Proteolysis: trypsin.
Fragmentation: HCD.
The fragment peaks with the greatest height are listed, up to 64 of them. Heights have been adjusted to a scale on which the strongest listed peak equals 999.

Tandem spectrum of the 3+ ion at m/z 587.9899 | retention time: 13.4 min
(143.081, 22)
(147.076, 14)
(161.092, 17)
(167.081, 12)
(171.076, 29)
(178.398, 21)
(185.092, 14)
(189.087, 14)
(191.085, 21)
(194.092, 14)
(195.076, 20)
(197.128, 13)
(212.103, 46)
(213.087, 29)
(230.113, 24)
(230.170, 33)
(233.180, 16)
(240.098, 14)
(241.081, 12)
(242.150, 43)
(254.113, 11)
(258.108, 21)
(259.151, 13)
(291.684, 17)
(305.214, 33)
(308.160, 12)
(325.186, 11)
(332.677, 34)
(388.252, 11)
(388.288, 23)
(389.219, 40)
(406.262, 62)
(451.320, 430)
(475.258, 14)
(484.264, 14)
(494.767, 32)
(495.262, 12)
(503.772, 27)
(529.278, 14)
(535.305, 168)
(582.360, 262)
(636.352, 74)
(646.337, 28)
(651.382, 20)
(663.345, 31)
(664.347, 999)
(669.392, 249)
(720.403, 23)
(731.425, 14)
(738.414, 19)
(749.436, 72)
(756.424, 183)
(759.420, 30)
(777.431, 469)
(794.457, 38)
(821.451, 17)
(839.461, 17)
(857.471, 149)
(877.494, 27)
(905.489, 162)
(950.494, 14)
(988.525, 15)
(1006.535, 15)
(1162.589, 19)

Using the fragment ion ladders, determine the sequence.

The uncharged mass of the precursor at m/z 587.9899 (3+) is 1760.948 Da.

With water plus a proton (19.018) as the starting point, the y ladder from the C-terminus reads:
y1 451.320: +432.302 = K(+304.21)
y2 582.360: +131.040 = M
y3 669.392: +87.032 = S
y4 756.424: +87.032 = S
y5 857.471: +101.047 = T
What remains between the final y ion and the whole peptide (MH+)? 904.48 = an unassigned stretch

b series, reading in from the N-terminus, initial value a proton (1.007):
b1 406.262: +405.255 = T with the terminal +304.21
b2 535.305: +129.043 = E
b3 664.347: +129.042 = E
b4 777.431: +113.084 = L/I
b5 905.489: +128.058 = Q
b6 1006.535: +101.046 = T

For the matched peptide, [TMTpro]-TEELQTSSMK[TMTpro], the calculated mass is 1760.948 Da. Telling L from I takes more than these masses.

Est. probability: 99%
Fragment ions:
161.092: int TS-CO
171.076: int TS-H2O
189.087: int TS
212.103: int QT-H2O
230.113: int QT
242.150: int LQ
291.684: y2^2+
305.214: whole tag
406.262: b1
451.320: y1
484.264: y6-H2O^2+
535.305: b2
582.360: y2
636.352: a3
646.337: b3-H2O
651.382: y3-H2O
664.347: b3
669.392: y3
738.414: y4-H2O
749.436: a4
756.424: y4
759.420: b4-H2O
777.431: b4
839.461: y5-H2O
857.471: y5
877.494: a5
905.489: b5
988.525: b6-H2O
1006.535: b6
1162.589: b8-H2O